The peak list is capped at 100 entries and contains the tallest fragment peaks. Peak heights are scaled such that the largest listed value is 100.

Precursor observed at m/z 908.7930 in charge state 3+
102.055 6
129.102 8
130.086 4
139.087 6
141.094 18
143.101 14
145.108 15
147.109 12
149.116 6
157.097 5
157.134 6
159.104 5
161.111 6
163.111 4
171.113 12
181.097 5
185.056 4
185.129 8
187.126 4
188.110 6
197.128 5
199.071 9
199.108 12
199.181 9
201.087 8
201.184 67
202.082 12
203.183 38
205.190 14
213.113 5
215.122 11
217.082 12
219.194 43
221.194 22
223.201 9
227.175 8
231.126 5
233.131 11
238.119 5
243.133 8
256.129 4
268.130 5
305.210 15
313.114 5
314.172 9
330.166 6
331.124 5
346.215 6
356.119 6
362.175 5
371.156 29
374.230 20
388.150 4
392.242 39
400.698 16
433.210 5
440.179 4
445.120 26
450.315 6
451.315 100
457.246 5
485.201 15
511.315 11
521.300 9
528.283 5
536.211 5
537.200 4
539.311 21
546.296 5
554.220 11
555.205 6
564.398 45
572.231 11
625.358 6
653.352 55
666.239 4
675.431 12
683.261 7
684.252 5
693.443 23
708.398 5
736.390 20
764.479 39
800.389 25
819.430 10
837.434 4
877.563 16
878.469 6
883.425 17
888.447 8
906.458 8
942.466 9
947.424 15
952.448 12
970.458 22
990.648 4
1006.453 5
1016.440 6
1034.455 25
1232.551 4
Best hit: [iTRAQ8plex]-SFNM[Oxidation]M[Oxidation]SPTGDNSELLAEIK[iTRAQ8plex]
Estimated confidence: 0.99
Could also be: none
Modifications: an iTRAQ 8-plex tag on the N-terminus, oxidation on M4, oxidation on M5 and an iTRAQ 8-plex tag on K19 | Monoisotopic mass: 2723.3607 Da | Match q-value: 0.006 | From protein: Espin (Espn, Q63618) | Observed mass: 2723.357 Da | Stretches of unproven order: P7-T8, G9-E13
Ions assigned: 102.055 immonium E, 238.119 PTG-H2O internal, 256.129 PTG internal, 305.210 tag ion, 313.114 NSE-H2O internal, 314.172 LAE internal, 330.166 SEL internal, 331.124 NSE internal, 371.156 PTGD internal, 374.230 y4-NH3++, 388.150 TGDN internal, 392.242 b1, 451.315 y1, 485.201 PTGDN internal, 511.315 a2, 521.300 b2-H2O, 539.311 b2, 564.398 y2, 572.231 PTGDNS internal, 625.358 a3, 653.352 b3, 675.431 y3-H2O, 693.443 y3, 736.390 b4-CH4SO, 764.479 y4, 800.389 b4, 877.563 y5, 883.425 b5-CH4SO, 947.424 b5, 970.458 b6-CH4SO, 990.648 y6, 1006.453 a6, 1016.440 b6-H2O, 1034.455 b6, 1232.551 b8

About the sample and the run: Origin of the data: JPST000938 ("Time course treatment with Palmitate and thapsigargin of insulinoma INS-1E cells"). Sample source (organism): Rattus rattus. Experimental condition: material: INS-1E insulinoma cells; strain: INS-1E. The digestion used trypsin. The fragmentation method was HCD, and the measurements were made on LTQ Orbitrap Velos.